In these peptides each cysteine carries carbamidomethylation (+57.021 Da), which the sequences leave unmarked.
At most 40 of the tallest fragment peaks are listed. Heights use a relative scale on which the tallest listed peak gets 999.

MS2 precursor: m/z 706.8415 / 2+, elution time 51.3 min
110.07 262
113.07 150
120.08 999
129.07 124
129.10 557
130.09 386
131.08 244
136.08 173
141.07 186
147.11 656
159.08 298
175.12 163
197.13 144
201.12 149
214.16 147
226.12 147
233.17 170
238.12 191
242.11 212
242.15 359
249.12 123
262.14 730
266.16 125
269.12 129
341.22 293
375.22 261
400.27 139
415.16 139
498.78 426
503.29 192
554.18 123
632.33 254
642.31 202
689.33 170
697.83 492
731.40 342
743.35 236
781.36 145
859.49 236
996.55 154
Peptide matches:
  EGDDHKVEQLDK - 0.99
PTMs: none | Calculated mass: 1411.6579 Da | Backbone bonds with an ion: 9 of 11 | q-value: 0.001 | Peptide ends: one end was not made by the enzyme
Identified fragments:
262.14,y2
147.11,y1
129.10,y1-18
697.83,prec-18(2+)
498.78,y8(2+)
130.09,y1-17
242.15,int(QL)
731.40,y6
159.08,a2
110.07,Imm-H
375.22,y3
632.33,y5
859.49,y7
642.31,y11(2+)
503.29,y4
996.55,y8
214.16,int(QL-28)
781.36,b7
266.16,int(HK)
554.18,b5

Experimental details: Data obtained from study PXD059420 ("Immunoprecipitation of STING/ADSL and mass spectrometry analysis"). The sample was sourced from Homo sapiens. The sample: strain: BT-549; material: cells; genotype: Flag-STING expression; treatment: anti-Flag immunoprecipitation. The proteins underwent trypsin digestion. Spectra from LTQ Orbitrap Elite, fragmentation method HCD.